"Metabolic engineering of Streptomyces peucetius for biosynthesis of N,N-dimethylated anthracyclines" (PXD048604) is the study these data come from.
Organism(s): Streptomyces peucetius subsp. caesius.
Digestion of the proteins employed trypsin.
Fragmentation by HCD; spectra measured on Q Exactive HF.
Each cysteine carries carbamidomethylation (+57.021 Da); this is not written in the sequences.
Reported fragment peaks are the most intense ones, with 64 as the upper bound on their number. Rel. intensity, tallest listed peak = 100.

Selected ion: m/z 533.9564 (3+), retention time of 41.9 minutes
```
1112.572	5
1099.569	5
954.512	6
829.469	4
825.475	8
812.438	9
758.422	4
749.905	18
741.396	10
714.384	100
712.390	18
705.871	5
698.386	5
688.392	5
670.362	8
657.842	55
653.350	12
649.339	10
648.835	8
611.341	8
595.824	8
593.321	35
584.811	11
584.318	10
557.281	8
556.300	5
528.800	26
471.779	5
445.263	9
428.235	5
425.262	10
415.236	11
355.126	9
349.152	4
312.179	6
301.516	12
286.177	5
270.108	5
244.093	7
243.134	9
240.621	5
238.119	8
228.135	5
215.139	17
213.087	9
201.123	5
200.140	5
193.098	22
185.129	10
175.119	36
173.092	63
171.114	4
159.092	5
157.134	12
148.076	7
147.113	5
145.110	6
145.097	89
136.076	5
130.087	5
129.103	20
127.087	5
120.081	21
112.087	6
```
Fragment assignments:
175.119  y1
445.263  y4
758.422  y7
829.469  y8
415.236  y8(2+)
471.779  y9(2+)
528.800  y10(2+)
593.321  y11(2+)
657.842  y12(2+)
714.384  y13(2+)
749.905  y14(2+)
173.092  b2
286.177  b3
428.235  y4-17
556.300  y5-18
557.281  y5-17
670.362  y6-17
741.396  y7-17
812.438  y8-17
584.318  y11-18(2+)
584.811  y11-17(2+)
648.835  y12-18(2+)
705.871  y13-17(2+)
145.097  a2
157.134  internal-AL-28
185.129  internal-AL
200.140  internal-NL-28
215.139  internal-LE-28
228.135  internal-NL
243.134  internal-LE
244.093  internal-EN
112.087  Imm-R-17
649.339  y12-18(2+)+i
Call: TALEENLAAIEGGRR (strong, 85%); or TALEENLAALEGGRR (very weak, 15%)
Leucine and isoleucine cannot be told apart here.
PTMs: none; Formula: C66H114N22O24; Theoretical neutral mass: 1598.8376 Da; Precursor mass error: +6.1 ppm; Intensity explained: 71%; Backbone bonds with an ion: 10 of 14; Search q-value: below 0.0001; Protein match: Cystathionine gamma-synthase (OGH68_23175, A0ABY6ID04); Organism: Streptomyces peucetius; Measured neutral mass: 1598.847 Da; Residues the ladder does not order: A9-E11, G12-R14